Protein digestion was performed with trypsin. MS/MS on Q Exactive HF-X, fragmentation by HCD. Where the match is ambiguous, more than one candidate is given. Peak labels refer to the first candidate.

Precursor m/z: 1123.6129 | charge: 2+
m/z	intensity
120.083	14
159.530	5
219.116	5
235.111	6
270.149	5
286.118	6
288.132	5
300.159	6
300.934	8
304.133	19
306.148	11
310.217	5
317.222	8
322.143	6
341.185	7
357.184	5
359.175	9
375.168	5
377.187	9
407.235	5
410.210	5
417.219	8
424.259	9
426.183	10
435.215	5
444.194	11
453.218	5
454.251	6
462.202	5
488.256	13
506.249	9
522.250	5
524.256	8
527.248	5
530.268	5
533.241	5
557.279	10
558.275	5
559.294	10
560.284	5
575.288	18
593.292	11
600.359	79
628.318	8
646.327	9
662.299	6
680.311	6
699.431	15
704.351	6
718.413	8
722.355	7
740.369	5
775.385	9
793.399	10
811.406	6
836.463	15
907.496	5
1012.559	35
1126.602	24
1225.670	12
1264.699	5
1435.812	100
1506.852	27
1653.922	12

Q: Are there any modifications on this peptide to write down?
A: No, nothing to report.

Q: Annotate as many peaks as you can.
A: [(1435.812, "y13"), (600.359, "y5"), (1012.559, "y9"), (1506.852, "y14"), (1126.602, "y10"), (304.133, "b3-H2O"), (575.288, "b6-H2O"), (699.431, "y6"), (120.083, "imm(F)"), (1653.922, "y15"), (1225.670, "y11"), (306.148, "internal-SAF"), (793.399, "b8-H2O"), (424.259, "internal-PIVN"), (377.187, "internal-SAFA"), (317.222, "y3"), (718.413, "y13++"), (417.219, "b4-H2O"), (722.355, "b7-H2O"), (811.406, "b8"), (322.143, "b3"), (235.111, "b2"), (454.251, "internal-PWGI"), (740.369, "b7"), (310.217, "internal-PIV"), (219.116, "internal-AF")]

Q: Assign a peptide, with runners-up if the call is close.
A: FSSISAFAPIVNPSEVPWGIK
How sure: 99%
Alternatives: none